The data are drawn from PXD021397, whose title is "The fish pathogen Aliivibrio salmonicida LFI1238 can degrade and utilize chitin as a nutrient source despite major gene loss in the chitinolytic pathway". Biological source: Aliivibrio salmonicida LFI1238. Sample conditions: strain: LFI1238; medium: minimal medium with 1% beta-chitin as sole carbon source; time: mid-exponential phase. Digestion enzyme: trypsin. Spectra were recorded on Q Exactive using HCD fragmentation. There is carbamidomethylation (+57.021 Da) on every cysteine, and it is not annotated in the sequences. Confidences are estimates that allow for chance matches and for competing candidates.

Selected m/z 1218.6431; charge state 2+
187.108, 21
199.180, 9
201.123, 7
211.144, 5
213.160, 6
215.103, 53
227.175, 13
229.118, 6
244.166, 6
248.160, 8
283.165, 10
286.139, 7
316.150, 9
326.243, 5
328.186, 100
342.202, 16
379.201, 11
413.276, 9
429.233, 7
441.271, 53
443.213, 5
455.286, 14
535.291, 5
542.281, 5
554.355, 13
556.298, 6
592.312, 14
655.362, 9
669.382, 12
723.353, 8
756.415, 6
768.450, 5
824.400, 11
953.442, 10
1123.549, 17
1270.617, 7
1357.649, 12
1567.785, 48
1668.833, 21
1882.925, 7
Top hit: DVLLLDVTPLSFGIETMGGVMTK (very high, 99%)
PTMs: none | Elemental formula: C109H182N24O34S2 | Theoretical neutral mass: 2435.2692 Da | Mass error: +1.0 ppm | Explained intensity: 91% | Precursor neutral mass: 2435.272 Da
Peak annotations:
187.108, 21 [a2]
199.180, 9 [int LL-CO]
201.123, 7 [int VT]
211.144, 5 [int PL]
213.160, 6 [int VL]
215.103, 53 [b2]
227.175, 13 [int LL]
229.118, 6 [int LD]
244.166, 6 [?]
248.160, 8 [y2]
283.165, 10 [?]
286.139, 7 [?]
316.150, 9 [int DVT]
326.243, 5 [int VLL]
328.186, 100 [b3]
342.202, 16 [int LLD]
379.201, 11 [y3]
413.276, 9 [a4]
429.233, 7 [int LDVT]
441.271, 53 [b4]
443.213, 5 [?]
455.286, 14 [int LLLD]
535.291, 5 [y5]
542.281, 5 [?]
554.355, 13 [b5]
556.298, 6 [?]
592.312, 14 [y6]
655.362, 9 [?]
669.382, 12 [b6]
723.353, 8 [y7]
756.415, 6 [?]
768.450, 5 [b7]
824.400, 11 [y8]
953.442, 10 [y9]
1123.549, 17 [y11]
1270.617, 7 [y12]
1357.649, 12 [y13]
1567.785, 48 [y15]
1668.833, 21 [y16]
1882.925, 7 [y18]